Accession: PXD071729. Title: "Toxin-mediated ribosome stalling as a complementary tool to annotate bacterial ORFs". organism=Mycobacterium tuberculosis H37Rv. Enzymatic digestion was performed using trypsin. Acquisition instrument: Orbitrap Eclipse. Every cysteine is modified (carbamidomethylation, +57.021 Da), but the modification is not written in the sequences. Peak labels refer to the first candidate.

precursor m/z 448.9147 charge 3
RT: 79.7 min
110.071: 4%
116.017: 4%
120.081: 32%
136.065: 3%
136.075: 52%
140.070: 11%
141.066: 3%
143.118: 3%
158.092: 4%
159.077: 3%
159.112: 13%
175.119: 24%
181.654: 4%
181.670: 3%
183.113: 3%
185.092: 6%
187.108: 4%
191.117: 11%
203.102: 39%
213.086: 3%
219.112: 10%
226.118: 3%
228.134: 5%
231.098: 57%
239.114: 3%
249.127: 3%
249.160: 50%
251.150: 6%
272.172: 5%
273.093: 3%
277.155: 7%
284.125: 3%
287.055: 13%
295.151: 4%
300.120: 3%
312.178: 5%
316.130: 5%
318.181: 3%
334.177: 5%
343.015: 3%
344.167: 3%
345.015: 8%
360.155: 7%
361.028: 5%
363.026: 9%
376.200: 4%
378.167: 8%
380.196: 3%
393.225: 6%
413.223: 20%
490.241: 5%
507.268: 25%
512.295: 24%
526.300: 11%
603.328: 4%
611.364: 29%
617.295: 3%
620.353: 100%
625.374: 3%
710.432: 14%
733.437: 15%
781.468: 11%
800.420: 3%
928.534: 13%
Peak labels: 110.071: Imm-H | 120.081: Imm-F | 158.092: y1-17 | 175.119: y1 | 203.102: a2 | 213.086: b2-18 | 231.098: b2 | 295.151: y2-17 | 300.120: b3-18 | 312.178: y2 | 318.181: VFA internal | 334.177: SVF internal | 413.223: y3 | 512.295: y4 | 611.364: y5 | 617.295: b6-18 | 710.432: y6 | 781.468: y7 | 928.534: y8
Putative peptide: TESVFAVVVTHR
Chance of being right: 99%
Modifications: none
Formula: C60H97N17O18
Precursor error: +1.9 ppm
Protein: Galactofuranosyltransferase GlfT1 (glfT1, P9WMX3)
Neutral mass: 1343.722 Da
Order taken from the database: T1-E2, S3-V4
Apparently also in the isolation window: YILNFAR, 2+, precursor 448.75. Ions: 277.155: b2 | 393.225: y3 | 507.268: y4 | 620.353: y5 | 733.437: y6